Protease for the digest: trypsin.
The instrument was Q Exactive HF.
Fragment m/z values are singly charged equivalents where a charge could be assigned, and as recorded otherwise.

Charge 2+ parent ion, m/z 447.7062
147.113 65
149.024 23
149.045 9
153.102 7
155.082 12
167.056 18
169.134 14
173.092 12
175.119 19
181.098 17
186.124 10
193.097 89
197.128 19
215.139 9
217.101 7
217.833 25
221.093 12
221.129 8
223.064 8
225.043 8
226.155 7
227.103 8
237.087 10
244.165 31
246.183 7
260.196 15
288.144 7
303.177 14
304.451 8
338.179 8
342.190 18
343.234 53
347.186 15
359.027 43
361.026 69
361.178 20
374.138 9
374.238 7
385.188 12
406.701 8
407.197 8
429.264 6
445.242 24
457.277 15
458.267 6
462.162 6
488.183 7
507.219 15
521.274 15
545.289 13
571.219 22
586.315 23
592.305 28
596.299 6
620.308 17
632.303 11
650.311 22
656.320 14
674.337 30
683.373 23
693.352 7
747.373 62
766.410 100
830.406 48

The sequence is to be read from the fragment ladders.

Precursor at m/z 447.7062 and 2+, hence neutral mass 893.398 Da.

The y-ion series, read from the C-terminus, with a start of 19.018 (water plus a proton):
y1 147.113: +128.095 = K
y2 260.196: +113.083 = L/I
y3 374.238: +114.042 = N
y4 521.274: +147.036 = M(+15.99)
y5 650.311: +129.037 = E
y6 747.373: +97.062 = P
Step from the final y ion to the whole peptide (MH+): 147.03 = M(+15.99)

The spectrum is assigned to M(+15.99)PEM(+15.99)NIK, calculated mass 893.399 Da. Note that the steps do not separate L from I.

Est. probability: 99%
Peak labels: 147.11 y1, 260.20 y2, 374.24 y3, 521.27 y4, 650.31 y5, 747.37 y6, 374.14 b3, 457.28 y4-CH4SO, 586.32 y5-CH4SO, 632.30 y5-H2O, 683.37 y6-CH4SO, 181.10 b2-CH4SO, 571.22 b5-CH4SO, 217.10 a2